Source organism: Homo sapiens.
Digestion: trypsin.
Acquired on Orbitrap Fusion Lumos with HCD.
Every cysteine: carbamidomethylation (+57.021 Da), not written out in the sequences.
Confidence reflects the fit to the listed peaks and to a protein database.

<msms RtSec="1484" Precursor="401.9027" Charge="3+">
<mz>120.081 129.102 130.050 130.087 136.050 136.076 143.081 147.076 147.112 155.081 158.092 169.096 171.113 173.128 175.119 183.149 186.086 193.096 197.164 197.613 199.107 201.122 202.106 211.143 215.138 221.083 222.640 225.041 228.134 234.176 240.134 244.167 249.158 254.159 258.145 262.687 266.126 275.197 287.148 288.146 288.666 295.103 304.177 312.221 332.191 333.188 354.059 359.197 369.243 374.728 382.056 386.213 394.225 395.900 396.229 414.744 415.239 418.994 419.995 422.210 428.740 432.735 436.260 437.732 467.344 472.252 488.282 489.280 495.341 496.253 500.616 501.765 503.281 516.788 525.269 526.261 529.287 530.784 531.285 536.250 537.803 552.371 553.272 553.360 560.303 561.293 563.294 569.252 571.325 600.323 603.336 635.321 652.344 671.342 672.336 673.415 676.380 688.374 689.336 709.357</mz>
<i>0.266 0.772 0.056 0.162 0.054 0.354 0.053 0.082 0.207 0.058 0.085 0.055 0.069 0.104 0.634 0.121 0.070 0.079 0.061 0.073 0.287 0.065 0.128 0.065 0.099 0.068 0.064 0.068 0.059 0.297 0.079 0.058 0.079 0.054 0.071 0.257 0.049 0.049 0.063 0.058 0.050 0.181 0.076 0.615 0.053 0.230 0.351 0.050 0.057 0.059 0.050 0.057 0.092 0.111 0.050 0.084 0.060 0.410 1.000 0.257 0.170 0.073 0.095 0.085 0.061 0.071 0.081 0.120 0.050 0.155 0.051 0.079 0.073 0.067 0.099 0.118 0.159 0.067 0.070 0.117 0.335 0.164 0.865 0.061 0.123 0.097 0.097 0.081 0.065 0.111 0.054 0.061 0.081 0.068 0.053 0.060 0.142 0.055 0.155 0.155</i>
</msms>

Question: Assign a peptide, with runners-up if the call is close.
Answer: RKPLGVGYSAR (99%)

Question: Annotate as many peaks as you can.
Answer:
* 175.119 = y1
* 333.188 = y3
* 496.253 = y4
* 553.272 = y5
* 652.344 = y6
* 709.357 = y7
* 495.341 = b4
* 552.371 = b5
* 436.260 = b8++
* 158.092 = y1-NH3
* 536.250 = y5-NH3
* 635.321 = y6-NH3
* 467.344 = a4
* 395.900 = p-H2O+++
* 396.229 = p-NH3+++
* 136.076 = immonium Y

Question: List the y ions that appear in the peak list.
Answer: y1, y3, y4, y5, y6 and y7.

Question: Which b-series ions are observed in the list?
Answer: b4, b5 and b8.

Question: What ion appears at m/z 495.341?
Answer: m/z: 495.341 | Ion: b4 | Description: the first 4 residues (RKPL), charge 1+

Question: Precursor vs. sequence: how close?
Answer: That is an error of -1.8 ppm, since the calculated m/z is 401.9034.